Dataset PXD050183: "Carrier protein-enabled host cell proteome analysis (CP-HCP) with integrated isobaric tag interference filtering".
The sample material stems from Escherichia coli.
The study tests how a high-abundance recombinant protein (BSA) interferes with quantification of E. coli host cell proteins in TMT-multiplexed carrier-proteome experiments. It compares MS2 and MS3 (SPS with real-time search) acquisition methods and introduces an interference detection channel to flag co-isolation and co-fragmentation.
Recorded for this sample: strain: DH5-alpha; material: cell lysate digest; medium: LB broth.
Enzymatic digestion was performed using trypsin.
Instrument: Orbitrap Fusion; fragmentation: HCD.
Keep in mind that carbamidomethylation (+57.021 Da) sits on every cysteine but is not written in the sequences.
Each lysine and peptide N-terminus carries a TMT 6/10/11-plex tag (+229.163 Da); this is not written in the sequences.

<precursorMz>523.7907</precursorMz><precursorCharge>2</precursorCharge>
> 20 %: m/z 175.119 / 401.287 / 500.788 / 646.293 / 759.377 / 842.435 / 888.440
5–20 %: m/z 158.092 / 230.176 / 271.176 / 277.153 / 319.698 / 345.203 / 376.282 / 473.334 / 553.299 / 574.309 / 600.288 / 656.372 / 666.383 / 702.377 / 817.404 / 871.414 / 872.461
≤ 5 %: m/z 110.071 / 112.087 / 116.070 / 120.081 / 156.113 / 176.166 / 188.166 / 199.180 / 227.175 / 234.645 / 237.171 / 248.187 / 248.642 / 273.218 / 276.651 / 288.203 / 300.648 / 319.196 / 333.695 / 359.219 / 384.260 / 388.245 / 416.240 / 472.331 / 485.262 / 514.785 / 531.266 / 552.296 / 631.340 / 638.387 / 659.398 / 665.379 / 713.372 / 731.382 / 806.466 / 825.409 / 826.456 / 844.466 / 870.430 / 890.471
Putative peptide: DAS[Formyl]DLLR
Confidence: strong, 90%
Alternative assignments: none found
Calculated mass: 1045.5607 Da
Share of listed intensity explained: 51%
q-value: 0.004
Protein's organism: Escherichia coli
Stretches of unproven order: none
Peaks accounted for:
mz,ion
175.119,y_1
288.203,y_2
401.287,y_3
631.340,y_5
702.377,y_6
345.203,b_1
416.240,b_2
531.266,b_3
646.293,b_4
759.377,b_5
872.461,b_6
158.092,y_1-NH3
271.176,y_2-NH3
384.260,y_3-NH3
388.245,a_2
731.382,a_5
844.466,a_6
514.785,precursor-H2O(2+)
199.180,LL-CO internal
227.175,LL internal
112.087,imm R-NH3